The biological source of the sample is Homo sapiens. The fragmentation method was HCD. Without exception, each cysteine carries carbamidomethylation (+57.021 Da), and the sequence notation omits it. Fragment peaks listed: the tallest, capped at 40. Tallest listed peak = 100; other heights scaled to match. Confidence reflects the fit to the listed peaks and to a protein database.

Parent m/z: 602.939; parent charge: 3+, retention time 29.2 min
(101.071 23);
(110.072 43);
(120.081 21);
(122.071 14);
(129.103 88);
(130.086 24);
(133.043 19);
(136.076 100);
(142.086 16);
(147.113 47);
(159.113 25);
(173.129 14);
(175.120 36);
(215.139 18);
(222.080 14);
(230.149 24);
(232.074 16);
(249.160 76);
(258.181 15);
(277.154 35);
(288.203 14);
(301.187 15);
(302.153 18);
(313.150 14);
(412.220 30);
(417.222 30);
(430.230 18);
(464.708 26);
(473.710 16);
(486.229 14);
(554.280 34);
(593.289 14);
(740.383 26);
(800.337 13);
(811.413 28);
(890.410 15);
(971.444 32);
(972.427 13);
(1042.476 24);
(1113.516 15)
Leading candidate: LYACGEAACASVHGANR
How sure: 99%
Modified residues: only the fixed ones; Formula: C73H115N25O25S2; Share of listed intensity explained: 49%; Protein: Succinate dehydrogenase [ubiquinone] flavoprotein subunit, mitochondrial (SDHA, P31040); Measured neutral mass: 1805.795 Da; Residues the ladder does not order: L1-Y2, A3-E6, S11-V12, G14-N16
Labelled peaks: 175.120 y1 | 417.222 y4 | 554.280 y5 | 740.383 y7 | 811.413 y8 | 971.444 y9 | 486.229 y9(2+) | 1042.476 y10 | 1113.516 y11 | 277.154 b2 | 249.160 a2 | 232.074 internal-AC | 110.072 imm H | 133.043 imm C(cam) | 136.076 imm Y